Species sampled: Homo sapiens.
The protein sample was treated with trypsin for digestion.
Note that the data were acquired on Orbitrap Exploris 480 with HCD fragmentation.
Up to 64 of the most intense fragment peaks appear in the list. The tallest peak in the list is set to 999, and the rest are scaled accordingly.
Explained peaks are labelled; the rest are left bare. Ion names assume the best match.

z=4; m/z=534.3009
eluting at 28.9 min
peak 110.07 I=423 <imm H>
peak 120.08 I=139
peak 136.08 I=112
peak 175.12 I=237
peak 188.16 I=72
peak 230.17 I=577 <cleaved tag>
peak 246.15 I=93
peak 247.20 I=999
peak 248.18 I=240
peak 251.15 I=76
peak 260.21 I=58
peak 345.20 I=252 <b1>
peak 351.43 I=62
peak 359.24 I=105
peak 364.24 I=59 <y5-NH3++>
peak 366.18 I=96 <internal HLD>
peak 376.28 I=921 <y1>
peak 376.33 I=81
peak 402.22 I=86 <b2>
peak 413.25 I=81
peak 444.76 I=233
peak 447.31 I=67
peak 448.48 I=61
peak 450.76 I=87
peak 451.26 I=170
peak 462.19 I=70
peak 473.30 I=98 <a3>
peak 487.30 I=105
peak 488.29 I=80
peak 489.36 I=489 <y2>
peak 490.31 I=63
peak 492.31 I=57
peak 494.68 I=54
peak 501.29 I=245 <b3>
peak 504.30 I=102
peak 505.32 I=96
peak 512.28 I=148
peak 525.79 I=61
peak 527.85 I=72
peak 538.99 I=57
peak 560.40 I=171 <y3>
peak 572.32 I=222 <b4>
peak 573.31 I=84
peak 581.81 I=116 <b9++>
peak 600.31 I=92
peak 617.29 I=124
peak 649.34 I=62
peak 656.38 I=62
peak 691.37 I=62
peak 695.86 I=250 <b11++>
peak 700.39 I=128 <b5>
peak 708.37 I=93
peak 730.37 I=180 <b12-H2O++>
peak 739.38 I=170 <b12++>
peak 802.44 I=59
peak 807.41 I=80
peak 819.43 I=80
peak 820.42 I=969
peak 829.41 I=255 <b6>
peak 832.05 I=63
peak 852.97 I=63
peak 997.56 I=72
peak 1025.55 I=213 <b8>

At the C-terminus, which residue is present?
K, lysine.

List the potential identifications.
* [TMT6plex]-N[Deamidated]GVAQEPVHLDSPAIK[TMT6plex] | 0.99

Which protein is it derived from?
Alpha-1B-glycoprotein (A1BG, P04217), residues 63 to 78.

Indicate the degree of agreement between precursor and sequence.
The expected m/z is 534.3032, making the error -4.2 ppm.

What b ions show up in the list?
b1, b2, b3, b4, b5, b6, b8, b9, b11 and b12.